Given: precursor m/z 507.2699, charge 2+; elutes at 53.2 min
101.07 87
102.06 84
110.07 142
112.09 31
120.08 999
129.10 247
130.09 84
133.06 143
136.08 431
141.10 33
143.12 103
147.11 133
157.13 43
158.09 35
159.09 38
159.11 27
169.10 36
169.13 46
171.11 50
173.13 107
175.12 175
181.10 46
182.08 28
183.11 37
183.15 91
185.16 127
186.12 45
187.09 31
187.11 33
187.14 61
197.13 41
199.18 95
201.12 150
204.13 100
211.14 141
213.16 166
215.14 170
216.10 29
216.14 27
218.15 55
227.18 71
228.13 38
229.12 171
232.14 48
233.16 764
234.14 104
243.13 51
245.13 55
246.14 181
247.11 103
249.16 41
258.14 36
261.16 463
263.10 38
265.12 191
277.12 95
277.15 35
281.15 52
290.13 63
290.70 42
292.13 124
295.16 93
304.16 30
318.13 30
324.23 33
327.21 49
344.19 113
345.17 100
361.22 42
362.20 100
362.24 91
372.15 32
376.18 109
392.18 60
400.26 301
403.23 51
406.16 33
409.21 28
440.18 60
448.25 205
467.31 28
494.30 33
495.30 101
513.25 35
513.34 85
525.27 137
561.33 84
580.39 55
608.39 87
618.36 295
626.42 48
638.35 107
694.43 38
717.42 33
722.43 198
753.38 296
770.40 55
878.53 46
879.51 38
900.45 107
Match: LFDLYQSK (prob. 0.99)
PTMs: none
Formula: C48H72N10O14
Mass error: +2.3 ppm
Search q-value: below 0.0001
Precursor neutral mass: 1012.525 Da
Peak assignments: 147.11 = y1, 234.14 = y2, 362.20 = y3, 525.27 = y4, 638.35 = y5, 753.38 = y6, 900.45 = y7, 261.16 = b2, 376.18 = b3, 129.10 = y1-H2O, 130.09 = y1-NH3, 216.14 = y2-H2O, 344.19 = y3-H2O, 345.17 = y3-NH3, 233.16 = a2, 392.18 = internal-DLY, 101.07 = imm(Q), 120.08 = imm(F), 136.08 = imm(Y)

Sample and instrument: Organism: Drosophila melanogaster. The protease used was trypsin. Tandem mass spectra were obtained on Q Exactive by means of HCD fragmentation.